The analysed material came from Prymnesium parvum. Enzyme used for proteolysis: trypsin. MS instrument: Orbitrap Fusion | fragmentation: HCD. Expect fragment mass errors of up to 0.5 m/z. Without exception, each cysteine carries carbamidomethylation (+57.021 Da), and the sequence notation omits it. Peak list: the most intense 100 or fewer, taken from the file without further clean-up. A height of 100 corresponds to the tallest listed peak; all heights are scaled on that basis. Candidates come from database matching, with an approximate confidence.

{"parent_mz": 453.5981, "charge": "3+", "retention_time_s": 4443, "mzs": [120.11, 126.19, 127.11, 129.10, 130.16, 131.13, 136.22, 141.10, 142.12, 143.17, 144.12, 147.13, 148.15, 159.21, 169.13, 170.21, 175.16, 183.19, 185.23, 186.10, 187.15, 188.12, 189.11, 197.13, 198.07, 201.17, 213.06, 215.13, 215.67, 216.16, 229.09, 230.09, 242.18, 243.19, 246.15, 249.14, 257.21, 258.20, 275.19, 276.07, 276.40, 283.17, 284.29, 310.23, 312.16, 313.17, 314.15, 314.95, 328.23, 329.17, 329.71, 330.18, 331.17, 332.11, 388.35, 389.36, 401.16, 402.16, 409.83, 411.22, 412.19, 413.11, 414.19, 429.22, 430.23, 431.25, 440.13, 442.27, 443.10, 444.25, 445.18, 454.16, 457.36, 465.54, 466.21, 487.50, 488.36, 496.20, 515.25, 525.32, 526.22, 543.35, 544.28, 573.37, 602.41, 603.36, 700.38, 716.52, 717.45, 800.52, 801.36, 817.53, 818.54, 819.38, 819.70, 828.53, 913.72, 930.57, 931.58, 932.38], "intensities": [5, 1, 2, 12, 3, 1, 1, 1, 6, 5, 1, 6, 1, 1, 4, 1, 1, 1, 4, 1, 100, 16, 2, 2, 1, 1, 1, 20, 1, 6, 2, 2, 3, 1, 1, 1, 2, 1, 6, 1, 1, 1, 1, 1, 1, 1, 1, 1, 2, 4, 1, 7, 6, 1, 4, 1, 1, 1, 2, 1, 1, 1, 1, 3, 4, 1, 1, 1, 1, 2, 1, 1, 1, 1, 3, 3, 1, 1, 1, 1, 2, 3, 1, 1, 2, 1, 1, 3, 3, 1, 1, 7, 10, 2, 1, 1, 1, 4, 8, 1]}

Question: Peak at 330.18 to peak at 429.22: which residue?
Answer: Observed 99.04, residue mass 99.07, matched to valine (V).

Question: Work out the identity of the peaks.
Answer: y1 147.13; y2 275.19; y3 388.35; y4 487.50; y6 716.52; y7 817.53; y8 930.57; b2 215.13; b3 330.18; b4 429.22; y1-H2O 129.10; a2 187.15; y3 13C 389.36; y4 13C 488.36

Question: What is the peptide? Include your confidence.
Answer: TLDVLTNDVLKK
Confidence: high
Next best: none

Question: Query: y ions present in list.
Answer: y1, y2, y3, y4, y6, y7 and y8.

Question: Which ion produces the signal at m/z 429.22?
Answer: You are looking at b4 at m/z 429.22, which corresponds to the first 4 residues (TLDV), charge 1+.

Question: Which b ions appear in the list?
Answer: b2, b3 and b4.

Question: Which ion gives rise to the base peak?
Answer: What appears at m/z 187.15 is a2, namely the first 2 residues (TL), charge 1+, minus CO.